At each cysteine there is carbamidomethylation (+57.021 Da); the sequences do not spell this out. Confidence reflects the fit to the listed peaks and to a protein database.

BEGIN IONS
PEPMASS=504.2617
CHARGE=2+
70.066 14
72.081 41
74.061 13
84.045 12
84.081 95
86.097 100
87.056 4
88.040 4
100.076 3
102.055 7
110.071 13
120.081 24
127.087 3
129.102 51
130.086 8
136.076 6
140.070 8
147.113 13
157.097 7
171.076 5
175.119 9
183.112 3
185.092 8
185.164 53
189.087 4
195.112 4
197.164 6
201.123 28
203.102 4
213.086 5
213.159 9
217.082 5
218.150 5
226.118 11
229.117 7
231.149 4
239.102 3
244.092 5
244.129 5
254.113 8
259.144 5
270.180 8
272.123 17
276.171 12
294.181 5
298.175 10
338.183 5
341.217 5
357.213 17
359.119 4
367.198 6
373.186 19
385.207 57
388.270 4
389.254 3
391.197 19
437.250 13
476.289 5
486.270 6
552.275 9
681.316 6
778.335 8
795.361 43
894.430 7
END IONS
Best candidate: LVNEDVYR (very high, 99%)
Theoretical neutral mass: 1006.5084 Da | Mass error: +0.5 ppm | Explained intensity: 37% | Cleavages seen: 7 of 7 | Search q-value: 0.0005 | Measured neutral mass: 1006.509 Da | Stretches of unproven order: none
Fragment ions:
mz,ion
175.119,y1
338.183,y2
437.250,y3
552.275,y4
681.316,y5
795.361,y6
894.430,y7
213.159,b2
778.335,y6-NH3
185.164,a2
359.119,internal-NED
72.081,imm. V
84.045,imm. E-H2O
86.097,imm. L/I
87.056,imm. N
88.040,imm. D
102.055,imm. E
136.076,imm. Y

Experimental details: Species in the dataset: Aedes aegypti and Dengue virus. Protease used: trypsin.